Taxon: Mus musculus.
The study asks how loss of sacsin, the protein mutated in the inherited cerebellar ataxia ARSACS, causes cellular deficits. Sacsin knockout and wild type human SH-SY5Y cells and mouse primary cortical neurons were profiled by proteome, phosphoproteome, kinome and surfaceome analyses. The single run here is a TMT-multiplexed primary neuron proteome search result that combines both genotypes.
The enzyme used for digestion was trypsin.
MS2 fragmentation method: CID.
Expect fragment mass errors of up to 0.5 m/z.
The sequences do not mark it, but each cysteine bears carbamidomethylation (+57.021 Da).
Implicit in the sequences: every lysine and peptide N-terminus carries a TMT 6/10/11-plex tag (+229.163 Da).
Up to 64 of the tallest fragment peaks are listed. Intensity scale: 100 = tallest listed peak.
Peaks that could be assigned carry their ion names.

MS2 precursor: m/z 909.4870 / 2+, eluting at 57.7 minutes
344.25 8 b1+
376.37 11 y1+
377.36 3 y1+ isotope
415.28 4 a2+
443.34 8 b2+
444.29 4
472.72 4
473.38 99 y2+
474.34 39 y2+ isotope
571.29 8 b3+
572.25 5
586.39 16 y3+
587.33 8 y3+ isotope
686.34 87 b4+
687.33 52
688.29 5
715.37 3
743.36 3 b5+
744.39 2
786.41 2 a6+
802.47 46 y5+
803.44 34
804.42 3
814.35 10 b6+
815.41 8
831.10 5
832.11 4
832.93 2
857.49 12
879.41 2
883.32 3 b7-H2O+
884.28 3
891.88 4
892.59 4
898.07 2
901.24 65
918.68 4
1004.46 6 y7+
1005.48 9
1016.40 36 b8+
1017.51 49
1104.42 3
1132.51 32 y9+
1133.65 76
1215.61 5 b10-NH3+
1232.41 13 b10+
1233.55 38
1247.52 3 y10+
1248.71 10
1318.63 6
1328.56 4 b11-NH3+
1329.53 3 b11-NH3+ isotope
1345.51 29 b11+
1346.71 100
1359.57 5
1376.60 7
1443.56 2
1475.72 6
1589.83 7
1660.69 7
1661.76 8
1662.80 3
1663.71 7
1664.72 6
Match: NVQDGASDSEIPK 0.99
Modified residues: only the fixed ones | Backbone bonds with an ion: 10 of 12 | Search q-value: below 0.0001 | From protein: Katanin p60 ATPase-containing subunit A-like 1 (Katnal1, Q8K0T4) | Residues: 166-178 | Order not fixed by the main ion series: S7-D8, S9-E10